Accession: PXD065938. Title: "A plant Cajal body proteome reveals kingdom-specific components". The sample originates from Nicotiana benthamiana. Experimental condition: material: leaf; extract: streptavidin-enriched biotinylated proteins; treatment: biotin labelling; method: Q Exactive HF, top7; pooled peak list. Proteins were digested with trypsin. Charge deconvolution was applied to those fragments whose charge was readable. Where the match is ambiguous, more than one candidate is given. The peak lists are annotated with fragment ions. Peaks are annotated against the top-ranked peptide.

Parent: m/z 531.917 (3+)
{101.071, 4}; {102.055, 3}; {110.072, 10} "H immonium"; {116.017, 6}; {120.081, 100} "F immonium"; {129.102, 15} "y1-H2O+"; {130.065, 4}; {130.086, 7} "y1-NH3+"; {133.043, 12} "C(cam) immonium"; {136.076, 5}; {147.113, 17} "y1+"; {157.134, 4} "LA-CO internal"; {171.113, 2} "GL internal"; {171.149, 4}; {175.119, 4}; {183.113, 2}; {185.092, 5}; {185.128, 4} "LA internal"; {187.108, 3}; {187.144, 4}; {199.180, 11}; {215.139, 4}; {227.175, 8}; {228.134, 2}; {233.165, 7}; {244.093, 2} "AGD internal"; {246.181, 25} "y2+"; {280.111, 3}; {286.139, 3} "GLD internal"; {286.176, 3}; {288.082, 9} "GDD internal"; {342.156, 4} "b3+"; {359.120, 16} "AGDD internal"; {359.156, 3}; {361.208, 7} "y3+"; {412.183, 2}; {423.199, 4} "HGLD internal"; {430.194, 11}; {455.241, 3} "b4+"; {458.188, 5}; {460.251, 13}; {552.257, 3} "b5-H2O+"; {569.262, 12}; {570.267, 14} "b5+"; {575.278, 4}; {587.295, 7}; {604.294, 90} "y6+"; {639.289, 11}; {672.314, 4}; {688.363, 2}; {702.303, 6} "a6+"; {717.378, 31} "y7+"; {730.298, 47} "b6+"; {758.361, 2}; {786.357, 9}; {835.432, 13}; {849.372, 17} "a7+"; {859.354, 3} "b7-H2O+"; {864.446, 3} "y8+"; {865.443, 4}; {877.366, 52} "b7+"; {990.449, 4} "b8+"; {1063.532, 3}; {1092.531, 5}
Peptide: FHGLDC(cam)FLAGDDVK
Estimated probability: 0.99
Alternative assignments: none found
PTMs: carbamidomethylation on C6
Chemical formula: C71H104N18O22S
From protein: Haloacid dehalogenase-like hydrolase domain-containing protein At4g39970 (LOC104237045, A0A1U7XEW9)
Location: 215-228